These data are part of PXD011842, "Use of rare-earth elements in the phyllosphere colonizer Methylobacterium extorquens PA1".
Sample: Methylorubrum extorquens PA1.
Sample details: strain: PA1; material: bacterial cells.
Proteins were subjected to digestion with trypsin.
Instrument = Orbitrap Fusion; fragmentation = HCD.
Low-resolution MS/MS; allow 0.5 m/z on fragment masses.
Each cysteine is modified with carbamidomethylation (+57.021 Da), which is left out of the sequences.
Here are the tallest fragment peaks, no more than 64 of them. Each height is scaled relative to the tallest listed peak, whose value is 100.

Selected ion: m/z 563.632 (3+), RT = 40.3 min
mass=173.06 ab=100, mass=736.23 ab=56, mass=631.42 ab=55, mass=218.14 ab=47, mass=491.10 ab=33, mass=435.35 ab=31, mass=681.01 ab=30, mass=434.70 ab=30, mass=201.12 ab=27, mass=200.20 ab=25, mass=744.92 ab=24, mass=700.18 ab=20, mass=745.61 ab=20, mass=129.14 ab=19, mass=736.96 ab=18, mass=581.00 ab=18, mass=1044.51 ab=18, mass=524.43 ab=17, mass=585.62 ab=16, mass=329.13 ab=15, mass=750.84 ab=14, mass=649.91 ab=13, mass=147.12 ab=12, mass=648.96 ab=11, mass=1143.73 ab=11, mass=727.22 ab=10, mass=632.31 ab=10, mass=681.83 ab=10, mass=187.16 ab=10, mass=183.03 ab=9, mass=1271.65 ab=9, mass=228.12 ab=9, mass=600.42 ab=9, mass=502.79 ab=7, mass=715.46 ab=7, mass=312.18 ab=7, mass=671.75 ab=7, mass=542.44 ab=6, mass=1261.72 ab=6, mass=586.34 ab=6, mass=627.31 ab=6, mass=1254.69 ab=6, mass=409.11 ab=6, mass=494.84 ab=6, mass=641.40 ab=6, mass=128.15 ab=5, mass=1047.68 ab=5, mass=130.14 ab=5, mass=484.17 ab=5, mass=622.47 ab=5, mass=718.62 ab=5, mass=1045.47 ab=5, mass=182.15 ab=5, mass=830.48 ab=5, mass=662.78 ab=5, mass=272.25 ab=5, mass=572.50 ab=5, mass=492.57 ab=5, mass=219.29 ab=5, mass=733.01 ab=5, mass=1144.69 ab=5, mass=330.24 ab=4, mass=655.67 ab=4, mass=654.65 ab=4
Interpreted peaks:
ion	m/z
y1-H2O	129.14
y1	147.12
a2	173.06
b2-H2O	183.03
y2-H2O	200.20
b2	201.12
y2	218.14
b3-NH3	312.18
b3	329.13
y7 2+	409.11
y13-H2O 3+	491.10
y9 2+	524.43
y10 2+	581.00
y11 2+	631.42
y12 2+	681.01
b13 2+	736.23
y13 2+	744.92
y9	1047.68
y11	1261.72
Ranked matches:
1. TVQVTLDDNRTLDAK (0.99)
Modifications: none; Formula: C70H121N21O27; Theoretical neutral mass: 1687.8741 Da; Share of listed intensity explained: 55%; Backbone bonds with an ion: 8 of 14; Precursor neutral mass: 1687.874 Da